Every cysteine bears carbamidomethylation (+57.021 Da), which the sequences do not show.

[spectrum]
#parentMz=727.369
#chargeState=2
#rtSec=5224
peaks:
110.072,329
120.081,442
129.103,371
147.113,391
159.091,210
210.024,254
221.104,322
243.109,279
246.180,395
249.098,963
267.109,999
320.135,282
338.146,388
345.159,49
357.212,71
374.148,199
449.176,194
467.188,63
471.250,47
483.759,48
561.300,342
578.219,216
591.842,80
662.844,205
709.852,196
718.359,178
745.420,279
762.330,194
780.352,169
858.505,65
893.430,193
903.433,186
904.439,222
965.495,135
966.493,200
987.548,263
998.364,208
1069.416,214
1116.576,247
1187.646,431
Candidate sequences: {"EHAEEIAIWEVK": "confident"}
PTMs: none; Elemental formula: C66H100N16O21; Calculated monoisotopic mass: 1452.7249 Da; From protein: Aldehyde dehydrogenase domain-containing protein (alh-12, Q7Z1Q3)
What each peak is:
mz,ion
110.072,Imm-H
129.103,y1-H2O
147.113,y1
159.091,Imm-W
246.180,y2
249.098,b2-H2O
267.109,b2
320.135,b3-H2O
338.146,b3
357.212,y3-H2O
449.176,b4-H2O
467.188,b4
561.300,y4
578.219,b5-H2O
662.844,y11^2
718.359,parent-H2O^2
745.420,y6
762.330,b7-H2O
780.352,b7
858.505,y7
893.430,b8
987.548,y8
1116.576,y9
1187.646,y10

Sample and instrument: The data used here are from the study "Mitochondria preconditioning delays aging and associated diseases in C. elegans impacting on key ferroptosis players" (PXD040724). The sample analysed here came from Caenorhabditis elegans. The study asks whether mild iron depletion, through frataxin silencing or the iron chelator bipyridine, protects C. elegans against hypoxia-, age- and proteotoxicity-induced neuromuscular decline, possibly by counteracting ferroptosis. Proteomics of worm lysates was used to examine the mechanism. Sample conditions: material: whole worms; extract: tryptic digest of worm lysate. The protease used was trypsin. MS used: Q Exactive.